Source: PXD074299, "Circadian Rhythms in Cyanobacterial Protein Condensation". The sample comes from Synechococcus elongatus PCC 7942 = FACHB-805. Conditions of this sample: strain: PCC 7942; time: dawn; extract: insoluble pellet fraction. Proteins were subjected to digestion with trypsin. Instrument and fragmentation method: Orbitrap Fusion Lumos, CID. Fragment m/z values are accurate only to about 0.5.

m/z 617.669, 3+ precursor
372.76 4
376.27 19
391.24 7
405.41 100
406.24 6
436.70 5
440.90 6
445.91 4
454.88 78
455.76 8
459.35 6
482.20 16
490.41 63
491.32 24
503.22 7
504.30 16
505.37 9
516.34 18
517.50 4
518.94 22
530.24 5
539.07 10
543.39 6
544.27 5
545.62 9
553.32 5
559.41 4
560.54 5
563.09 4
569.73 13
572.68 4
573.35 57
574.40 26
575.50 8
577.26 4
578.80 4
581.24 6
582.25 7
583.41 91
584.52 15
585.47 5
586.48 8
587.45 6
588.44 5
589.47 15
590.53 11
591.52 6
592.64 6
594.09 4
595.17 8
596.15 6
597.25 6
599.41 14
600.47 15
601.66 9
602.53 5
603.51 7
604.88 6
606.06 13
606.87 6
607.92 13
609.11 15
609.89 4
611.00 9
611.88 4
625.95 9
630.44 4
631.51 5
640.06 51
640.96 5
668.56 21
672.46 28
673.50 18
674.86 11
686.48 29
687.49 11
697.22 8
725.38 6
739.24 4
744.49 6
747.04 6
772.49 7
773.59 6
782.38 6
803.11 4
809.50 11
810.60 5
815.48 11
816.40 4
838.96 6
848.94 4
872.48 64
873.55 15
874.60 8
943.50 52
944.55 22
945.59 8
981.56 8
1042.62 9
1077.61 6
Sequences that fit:
1. [TMT6plex]-EIAEHVAGEIGGGNLR 99%
Modified residues: a TMT 6/10/11-plex tag on the N-terminus | Theoretical neutral mass: 1849.9849 Da | Share of listed intensity explained: 59% | Bond coverage: 13 of 15 | Neutral mass: 1849.985 Da | Residues whose order the peaks leave open: I2-A3, N14-L15
Explained peaks:
| m/z | ion |
|---|---|
| 405.41 | b5++ |
| 583.41 | b9++ |
| 454.88 | b6++ |
| 872.48 | y9 |
| 490.41 | b7++ |
| 573.35 | y6 |
| 943.50 | y10 |
| 640.06 | b10++ |
| 686.48 | y7 |
| 672.46 | b4 |
| 574.40 | y6 13C |
| 944.55 | y10 13C |
| 518.94 | b8++ |
| 668.56 | b11++ |
| 516.34 | y5 |
| 873.55 | y9 13C |
| 809.50 | b5 |
| 687.49 | y7 13C |
| 815.48 | y8 |
| 1042.62 | y11 |
| 697.22 | b12++ |
| 747.04 | y15++ |
| 459.35 | y4 |
| 838.96 | b15++ |
| 543.39 | b3 |
| 725.38 | b13++ |
| 810.60 | b5 13C |
| 517.50 | y5 13C |
| 816.40 | y8 13C |